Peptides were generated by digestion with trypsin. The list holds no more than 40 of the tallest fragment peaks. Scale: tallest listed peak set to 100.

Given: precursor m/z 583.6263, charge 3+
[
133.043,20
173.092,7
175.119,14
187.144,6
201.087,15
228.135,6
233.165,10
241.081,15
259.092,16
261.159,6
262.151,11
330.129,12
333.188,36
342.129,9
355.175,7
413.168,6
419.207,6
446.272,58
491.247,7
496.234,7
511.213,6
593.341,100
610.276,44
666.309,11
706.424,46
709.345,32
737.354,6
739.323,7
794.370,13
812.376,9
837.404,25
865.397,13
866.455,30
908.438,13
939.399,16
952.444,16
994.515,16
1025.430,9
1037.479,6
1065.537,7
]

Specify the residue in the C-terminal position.
R = arginine.

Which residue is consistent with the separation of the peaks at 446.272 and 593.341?
A difference of 147.069 is observed; it matches phenylalanine (F), residue mass 147.068.

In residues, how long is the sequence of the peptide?
It has 17 residues.

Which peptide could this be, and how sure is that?
IGTPEDAAGAC[Carbamidomethyl]LFLASR (confidence 0.99)

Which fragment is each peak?
y1 175.119
y2 262.151
y3 333.188
y4 446.272
y5 593.341
y6 706.424
y7 866.455
y9 994.515
b9 812.376
b7-H2O 666.309
b8-H2O 737.354
b9-H2O 794.370
b10-H2O 865.397
b11-H2O 1025.430
internal LF-CO 233.165
internal LF 261.159
internal PED 342.129
internal PEDA 413.168
immonium C(cam) 133.043

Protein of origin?
Ketoreductase domain-containing protein (SMACR_08374, A0A8S8ZRU2), residues 270 to 286.